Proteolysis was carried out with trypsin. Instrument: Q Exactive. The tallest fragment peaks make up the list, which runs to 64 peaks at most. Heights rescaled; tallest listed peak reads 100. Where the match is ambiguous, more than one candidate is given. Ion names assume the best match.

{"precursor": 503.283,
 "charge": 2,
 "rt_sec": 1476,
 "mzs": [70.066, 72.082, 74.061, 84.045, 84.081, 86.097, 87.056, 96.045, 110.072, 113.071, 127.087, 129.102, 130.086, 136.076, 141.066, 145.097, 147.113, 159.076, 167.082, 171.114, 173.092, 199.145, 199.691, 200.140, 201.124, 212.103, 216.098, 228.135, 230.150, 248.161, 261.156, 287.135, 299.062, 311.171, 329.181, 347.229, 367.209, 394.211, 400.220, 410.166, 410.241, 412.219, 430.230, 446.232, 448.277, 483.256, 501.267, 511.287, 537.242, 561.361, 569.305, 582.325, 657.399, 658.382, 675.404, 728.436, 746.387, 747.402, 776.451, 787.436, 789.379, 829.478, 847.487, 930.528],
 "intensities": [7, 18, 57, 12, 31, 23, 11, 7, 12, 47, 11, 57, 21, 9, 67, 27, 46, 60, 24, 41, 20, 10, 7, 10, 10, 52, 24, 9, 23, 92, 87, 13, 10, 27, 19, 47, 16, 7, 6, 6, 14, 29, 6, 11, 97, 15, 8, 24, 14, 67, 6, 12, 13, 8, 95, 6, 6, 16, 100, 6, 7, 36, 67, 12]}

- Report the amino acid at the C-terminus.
  Lysine, written K.

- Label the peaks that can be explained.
  147.113 (y1), 248.161 (y2), 347.229 (y3), 448.277 (y4), 561.361 (y5), 675.404 (y6), 776.451 (y7), 847.487 (y8), 159.076 (b2), 129.102 (y1-H2O), 130.086 (y1-NH3), 230.150 (y2-H2O), 657.399 (y6-H2O), 658.382 (y6-NH3), 829.478 (y8-H2O), 930.528 (y9-H2O), 141.066 (b2-H2O), 212.103 (b3-H2O), 145.097 (int(TA-CO)), 173.092 (int(TA)), 200.140 (int(NL-CO)), 201.124 (int(TV)), 216.098 (int(TN)), 228.135 (int(NL)), 287.135 (int(ATN)), 311.171 (int(TNL-H2O)), 329.181 (int(TNL)), 400.220 (int(ATNL)), 430.230 (int(TNLT)), 72.082 (immonium V), 74.061 (immonium T), 84.081 (immonium K-NH3), 86.097 (immonium L/I), 87.056 (immonium N)

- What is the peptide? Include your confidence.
  GTATNLTVTK
Conf.: 99%

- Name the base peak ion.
  m/z 776.451 is assigned as y7, that is, the last 7 residues (TNLTVTK), charge 1+.